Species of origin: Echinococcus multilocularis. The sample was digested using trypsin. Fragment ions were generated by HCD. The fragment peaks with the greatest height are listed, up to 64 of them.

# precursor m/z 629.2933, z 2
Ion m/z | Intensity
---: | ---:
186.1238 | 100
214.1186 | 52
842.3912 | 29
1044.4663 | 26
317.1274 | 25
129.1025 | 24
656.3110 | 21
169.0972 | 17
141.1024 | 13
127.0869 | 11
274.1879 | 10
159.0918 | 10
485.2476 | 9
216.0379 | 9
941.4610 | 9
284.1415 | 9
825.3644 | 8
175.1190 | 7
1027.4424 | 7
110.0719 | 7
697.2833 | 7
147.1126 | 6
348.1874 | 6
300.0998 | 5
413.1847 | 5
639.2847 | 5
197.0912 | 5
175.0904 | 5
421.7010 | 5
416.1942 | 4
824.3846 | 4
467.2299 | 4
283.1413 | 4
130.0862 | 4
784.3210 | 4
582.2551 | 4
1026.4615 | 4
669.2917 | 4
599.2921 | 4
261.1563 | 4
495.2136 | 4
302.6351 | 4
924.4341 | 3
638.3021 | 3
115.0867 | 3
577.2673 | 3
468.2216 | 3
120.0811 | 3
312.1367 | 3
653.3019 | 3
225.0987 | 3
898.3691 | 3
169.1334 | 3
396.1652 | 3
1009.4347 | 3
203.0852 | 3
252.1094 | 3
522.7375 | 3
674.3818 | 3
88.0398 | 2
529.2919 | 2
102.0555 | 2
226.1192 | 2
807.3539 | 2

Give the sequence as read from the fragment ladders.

Precursor m/z 629.2933, charge 2+, neutral mass 1256.572 Da.

y ladder as read from the C-terminus, with water plus a proton (19.018) as the base:
y1 147.1126: +128.0948 = K
y2 261.1563: +114.0437 = N
y3 348.1874: +87.0311 = S
y4 485.2476: +137.0602 = H
y5 599.2921: +114.0445 = N
y6 656.3110: +57.0189 = G
y7 842.3912: +186.0802 = W
y8 941.4610: +99.0698 = V
y9 1044.4663: +103.0053 = C
Spacing between the final y ion and MH+: 213.11 = possibly G + R, or N + V

b series, read from the N-terminus, starting from a proton (1.007):
b2 214.1186: +213.1113 = possibly G + R, or N + V
b3 317.1274: +103.0088 = C
b4 416.1942: +99.0668 = V

What the steps support is <gap 213.1113>CVWGNHSNK; they leave the rest open.

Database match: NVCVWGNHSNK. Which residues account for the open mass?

213.1113 Da is NV, whose residues add up to 213.111.
Its calculated mass is 1256.572 Da, and the precursor gives 1256.572.

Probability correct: 0.99
Peak annotations:
110.0719: imm(H)
129.1025: y1-H2O
130.0862: y1-NH3
147.1126: y1
159.0918: imm(W)
175.0904: int(VC-CO)
186.1238: a2
197.0912: b2-NH3
203.0852: int(VC)
214.1186: b2
225.0987: int(HS)
252.1094: int(NH)
261.1563: y2
300.0998: b3-NH3
317.1274: b3
348.1874: y3
396.1652: int(GNHS)
413.1847: y7-NH3++
416.1942: b4
421.7010: y7++
468.2216: y4-NH3
485.2476: y4
495.2136: int(WGNH)
522.7375: y9++
599.2921: y5
638.3021: y6-H2O
639.2847: y6-NH3
656.3110: y6
824.3846: y7-H2O
825.3644: y7-NH3
842.3912: y7
924.4341: y8-NH3
941.4610: y8
1026.4615: y9-H2O
1027.4424: y9-NH3
1044.4663: y9